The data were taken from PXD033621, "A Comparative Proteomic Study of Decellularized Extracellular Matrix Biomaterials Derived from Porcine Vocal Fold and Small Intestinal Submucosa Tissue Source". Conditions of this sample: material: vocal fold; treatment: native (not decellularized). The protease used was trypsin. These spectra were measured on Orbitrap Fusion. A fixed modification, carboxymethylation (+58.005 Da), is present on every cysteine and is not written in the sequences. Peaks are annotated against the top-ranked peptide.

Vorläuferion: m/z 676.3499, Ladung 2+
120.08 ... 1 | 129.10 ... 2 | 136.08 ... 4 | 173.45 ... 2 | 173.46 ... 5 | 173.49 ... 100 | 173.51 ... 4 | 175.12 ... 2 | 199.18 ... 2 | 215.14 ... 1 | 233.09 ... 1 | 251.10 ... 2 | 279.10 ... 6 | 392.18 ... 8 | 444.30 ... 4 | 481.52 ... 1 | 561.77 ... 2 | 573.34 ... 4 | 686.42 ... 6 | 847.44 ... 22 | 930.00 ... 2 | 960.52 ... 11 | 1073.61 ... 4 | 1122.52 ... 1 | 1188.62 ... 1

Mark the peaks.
[(175.12, "y1"), (444.30, "y4"), (573.34, "y5"), (686.42, "y6"), (847.44, "y7"), (960.52, "y8"), (1073.61, "y9"), (279.10, "b2"), (392.18, "b3"), (251.10, "a2"), (136.08, "Imm-Y")]

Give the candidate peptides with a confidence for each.
#1 YDLLCLEGLVR [99%]

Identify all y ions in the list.
y1, y4, y5, y6, y7, y8 and y9.